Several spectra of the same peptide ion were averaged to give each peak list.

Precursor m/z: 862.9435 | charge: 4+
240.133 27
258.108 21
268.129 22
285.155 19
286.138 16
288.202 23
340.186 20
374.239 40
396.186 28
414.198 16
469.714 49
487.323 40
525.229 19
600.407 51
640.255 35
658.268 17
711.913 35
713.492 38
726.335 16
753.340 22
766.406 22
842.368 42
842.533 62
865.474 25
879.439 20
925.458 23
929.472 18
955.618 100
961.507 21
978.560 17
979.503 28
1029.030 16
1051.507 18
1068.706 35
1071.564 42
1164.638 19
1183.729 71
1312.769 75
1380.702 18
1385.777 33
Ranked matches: {"IVPPSASATNDPLEVTVETFSEWIVDKTQFK": "90%"}
Modified residues: none
Calculated mass: 3447.7450 Da
Share of listed intensity explained: 13%
Cleavages seen: 8 of 30
Protein: Mannitol-1-phosphate 5-dehydrogenase (mtlD, P09424)
Interpreted peaks: 766.406 y6 | 865.474 y7 | 879.439 y14 2+ | 978.560 y8 | 979.503 y16 2+ | 1029.030 y17 2+ | 1164.638 y9 | 1380.702 y11

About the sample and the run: Taxon: Escherichia coli. Fragmentation was carried out by HCD.